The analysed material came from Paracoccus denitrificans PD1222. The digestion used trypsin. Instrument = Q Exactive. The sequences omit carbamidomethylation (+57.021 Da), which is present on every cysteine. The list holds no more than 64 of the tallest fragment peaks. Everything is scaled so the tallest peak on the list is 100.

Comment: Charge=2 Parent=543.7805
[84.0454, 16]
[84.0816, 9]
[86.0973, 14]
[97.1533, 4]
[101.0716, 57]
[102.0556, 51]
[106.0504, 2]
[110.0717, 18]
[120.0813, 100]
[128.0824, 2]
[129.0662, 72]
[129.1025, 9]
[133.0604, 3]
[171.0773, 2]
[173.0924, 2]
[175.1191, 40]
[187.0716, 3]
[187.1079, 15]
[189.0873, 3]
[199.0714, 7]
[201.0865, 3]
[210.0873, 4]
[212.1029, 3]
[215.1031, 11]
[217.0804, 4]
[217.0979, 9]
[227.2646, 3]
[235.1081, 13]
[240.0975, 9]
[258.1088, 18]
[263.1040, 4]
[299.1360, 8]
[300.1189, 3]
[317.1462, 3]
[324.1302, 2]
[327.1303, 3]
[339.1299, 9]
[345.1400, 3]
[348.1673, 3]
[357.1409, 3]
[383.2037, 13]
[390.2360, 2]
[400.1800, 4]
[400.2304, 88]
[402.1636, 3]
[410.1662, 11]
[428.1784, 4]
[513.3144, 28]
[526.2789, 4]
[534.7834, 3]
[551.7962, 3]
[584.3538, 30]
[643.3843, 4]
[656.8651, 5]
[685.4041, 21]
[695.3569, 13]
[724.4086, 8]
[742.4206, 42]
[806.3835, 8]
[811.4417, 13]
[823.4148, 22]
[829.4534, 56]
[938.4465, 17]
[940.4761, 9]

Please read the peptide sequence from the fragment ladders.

The precursor ion at m/z 543.7805 carries charge 2+, so its neutral mass is 1085.546 Da.

y ladder from the C-terminus, baseline water + proton = 19.018:
y1 175.1191: +156.1013 = R
y3 400.2304: +225.1113 = maybe P + Q; order not shown
y4 513.3144: +113.0840 = L/I
y5 584.3538: +71.0394 = A
y6 685.4041: +101.0503 = T
y7 742.4206: +57.0165 = G
y8 829.4534: +87.0328 = S
Subtract the last y ion from the whole peptide (MH+): 257.10 = maybe A + W, or C(+57.02) + P, or E + Q; order not shown

b series (read from the N-terminus; start 1.007, a proton):
b? 129.0662: +128.0589 = maybe Q, or A + G; order not shown
b? 258.1088: +129.0426 = E
b? 345.1400: +87.0312 = S
b? 402.1636: +57.0236 = G

Reading, N- to C-terminus: [gap 128.0589]ESGTAL[gap 225.1113]R (unresolved stretches are given as masses). L stands for leucine or isoleucine, which have the same mass.

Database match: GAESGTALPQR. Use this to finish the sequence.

GA accounts for the 128.0589 gap (calc. 128.059).
PQ accounts for the 225.1113 gap (calc. 225.111).
The peptide's calculated mass is 1085.547 Da.

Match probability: 99%
Ions assigned:
imm. E-H2O 84.0454
imm. L/I 86.0973
a2+ 101.0716
imm. E 102.0556
b2+ 129.0662
int TA 173.0924
y1+ 175.1191
int ES-CO 189.0873
int ES-H2O 199.0714
int AE 201.0865
int ES 217.0804
b3-H2O+ 240.0975
b3+ 258.1088
a4+ 317.1462
b4-H2O+ 327.1303
b4+ 345.1400
y3-NH3+ 383.2037
y3+ 400.2304
b5+ 402.1636
y4+ 513.3144
y5+ 584.3538
y6+ 685.4041
y7-H2O+ 724.4086
y7+ 742.4206
y8-H2O+ 811.4417
y8+ 829.4534